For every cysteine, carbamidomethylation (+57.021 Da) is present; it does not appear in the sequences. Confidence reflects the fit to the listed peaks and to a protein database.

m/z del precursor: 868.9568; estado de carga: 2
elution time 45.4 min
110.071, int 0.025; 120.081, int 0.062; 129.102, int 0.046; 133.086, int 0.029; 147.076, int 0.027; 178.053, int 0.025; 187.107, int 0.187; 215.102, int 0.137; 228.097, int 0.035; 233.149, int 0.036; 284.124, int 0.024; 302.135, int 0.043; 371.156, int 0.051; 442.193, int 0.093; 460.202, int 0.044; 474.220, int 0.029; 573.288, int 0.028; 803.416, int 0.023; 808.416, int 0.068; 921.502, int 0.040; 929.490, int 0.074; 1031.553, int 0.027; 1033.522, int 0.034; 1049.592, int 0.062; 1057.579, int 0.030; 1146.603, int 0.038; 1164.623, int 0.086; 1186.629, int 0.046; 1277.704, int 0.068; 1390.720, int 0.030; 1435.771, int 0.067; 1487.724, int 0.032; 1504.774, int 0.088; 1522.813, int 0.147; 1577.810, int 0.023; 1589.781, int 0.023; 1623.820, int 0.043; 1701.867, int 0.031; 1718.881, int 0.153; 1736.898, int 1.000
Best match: DVSSALDKLKEFGNTL (prob. 99%)
Mods: none
Chemical formula: C76H125N19O27
Error: -0.1 ppm
Bond coverage: 12 of 15
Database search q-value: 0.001
Measured neutral mass: 1735.899 Da
Order not shown by the fragments: D1-V2, S4-A5, F12-G13
Peak identities:
m/z 233.149: y(2)
m/z 808.416: y(7)
m/z 921.502: y(8)
m/z 1049.592: y(9)
m/z 1164.623: y(10)
m/z 1277.704: y(11)
m/z 1435.771: y(13)
m/z 1522.813: y(14)
m/z 215.102: b(2)
m/z 302.135: b(3)
m/z 460.202: b(5)
m/z 573.288: b(6)
m/z 929.490: b(9)
m/z 1057.579: b(10)
m/z 1186.629: b(11)
m/z 1390.720: b(13)
m/z 1504.774: b(14)
m/z 803.416: b(15)^2+
m/z 1146.603: y(10)-18
m/z 284.124: b(3)-18
m/z 371.156: b(4)-18
m/z 442.193: b(5)-18
m/z 1487.724: b(14)-17
m/z 187.107: a(2)
m/z 1736.898: prec
m/z 120.081: immonium F

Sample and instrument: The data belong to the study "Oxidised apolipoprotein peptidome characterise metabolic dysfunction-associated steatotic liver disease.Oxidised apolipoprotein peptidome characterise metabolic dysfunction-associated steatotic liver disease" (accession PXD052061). Biological source: Homo sapiens. Experimental condition: material: serum. The peptides were analyzed without enzymatic digestion. Instrument | Q Exactive.